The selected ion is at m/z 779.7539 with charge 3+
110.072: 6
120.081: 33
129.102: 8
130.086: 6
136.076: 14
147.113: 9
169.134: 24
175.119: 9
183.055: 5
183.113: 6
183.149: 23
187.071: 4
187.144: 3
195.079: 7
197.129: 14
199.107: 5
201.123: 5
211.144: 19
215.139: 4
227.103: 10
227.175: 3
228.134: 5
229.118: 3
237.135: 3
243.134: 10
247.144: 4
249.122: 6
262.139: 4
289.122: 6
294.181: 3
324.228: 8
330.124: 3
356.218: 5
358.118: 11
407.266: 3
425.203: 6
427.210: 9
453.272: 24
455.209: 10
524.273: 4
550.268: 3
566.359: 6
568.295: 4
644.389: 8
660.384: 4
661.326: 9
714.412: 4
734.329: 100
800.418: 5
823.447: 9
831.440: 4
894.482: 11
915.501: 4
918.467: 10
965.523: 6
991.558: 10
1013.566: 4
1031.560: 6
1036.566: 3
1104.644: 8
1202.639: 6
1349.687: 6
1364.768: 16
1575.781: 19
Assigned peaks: 120.081 [imm F], 453.272 [PILE internal], 169.134 [a2], 1575.781 [y14], 136.076 [imm Y], 197.129 [b2], 918.467 [y8], 661.326 [y5], 147.113 [y1], 324.228 [PIL internal], 129.102 [y1-H2O], 110.072 [imm H], 130.086 [y1-NH3], 1349.687 [y12], 425.203 [y3], 566.359 [PILEI internal], 1031.560 [y9], 356.218 [ILE internal], 262.139 [y2], 524.273 [y4], 831.440 [y7], 294.181 [b3], 407.266 [b4]
Best match: PVPILEIPEFGNLSAVHVYDK (99%)
Mods: none; Elemental formula: C110H169N25O31; Monoisotopic mass: 2336.2416 Da; Error: -0.8 ppm; Matched intensity: 38%; Bond coverage: 13 of 20; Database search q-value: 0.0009; Order taken from the database: P1-V2, L5-I7, P8-E9, F10-N12, A15-V16

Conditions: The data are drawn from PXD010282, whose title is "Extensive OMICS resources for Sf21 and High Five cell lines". The study covers Spodoptera frugiperda and Trichoplusia ni. Conditions of this sample: strain: Sf21; material: cells; extract: tryptic peptides, high pH reversed-phase prefractionated; method: MaxQuant Andromeda peak list, HCD FTMS. Protease used: trypsin. Peaks come from MaxQuant's processed lists, in which most multiply charged fragments are given as 1+.